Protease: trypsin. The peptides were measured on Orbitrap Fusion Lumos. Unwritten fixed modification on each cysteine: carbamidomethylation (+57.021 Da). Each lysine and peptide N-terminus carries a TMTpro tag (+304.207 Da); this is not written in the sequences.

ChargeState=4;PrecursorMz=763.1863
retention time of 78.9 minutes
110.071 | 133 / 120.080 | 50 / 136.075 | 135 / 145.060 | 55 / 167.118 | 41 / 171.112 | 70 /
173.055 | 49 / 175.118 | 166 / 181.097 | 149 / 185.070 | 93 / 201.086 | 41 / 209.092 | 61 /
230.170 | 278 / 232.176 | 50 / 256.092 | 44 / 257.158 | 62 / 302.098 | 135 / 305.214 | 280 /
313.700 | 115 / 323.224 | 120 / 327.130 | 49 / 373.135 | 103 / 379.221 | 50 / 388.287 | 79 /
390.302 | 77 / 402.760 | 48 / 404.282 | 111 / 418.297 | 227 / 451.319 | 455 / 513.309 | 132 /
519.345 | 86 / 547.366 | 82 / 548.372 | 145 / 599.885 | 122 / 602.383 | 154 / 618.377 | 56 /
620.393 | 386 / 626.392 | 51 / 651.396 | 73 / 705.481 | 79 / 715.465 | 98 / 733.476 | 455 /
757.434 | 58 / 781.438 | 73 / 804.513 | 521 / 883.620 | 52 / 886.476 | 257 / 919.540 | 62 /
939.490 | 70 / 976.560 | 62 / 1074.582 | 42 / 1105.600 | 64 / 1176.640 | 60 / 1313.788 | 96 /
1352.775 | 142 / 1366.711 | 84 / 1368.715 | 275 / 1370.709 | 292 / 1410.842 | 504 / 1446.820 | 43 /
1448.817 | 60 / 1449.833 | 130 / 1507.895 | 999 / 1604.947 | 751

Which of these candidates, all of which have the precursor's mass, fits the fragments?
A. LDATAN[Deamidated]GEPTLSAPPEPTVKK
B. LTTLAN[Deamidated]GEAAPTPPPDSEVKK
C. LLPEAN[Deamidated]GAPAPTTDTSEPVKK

B, namely LTTLAN[Deamidated]GEAAPTPPPDSEVKK.

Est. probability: 99%
Fragment assignments: 451.319 y1, 883.620 y2, 599.885 y5²⁺, 1313.788 y6, 1410.842 y7, 1507.895 y8, 1604.947 y9, 418.297 b1, 519.345 b2, 620.393 b3, 733.476 b4, 804.513 b5, 919.540 b6, 976.560 b7, 1105.600 b8, 1176.640 b9, 547.366 y4-H2O²⁺, 602.383 b3-H2O, 715.465 b4-H2O, 390.302 a1, 705.481 a4, 145.060 int(N[Deamidated]G-CO), 173.055 int(N[Deamidated]G), 201.086 int(EA), 302.098 int(N[Deamidated]GE), 373.135 int(AN[Deamidated]GE), 305.214 whole tag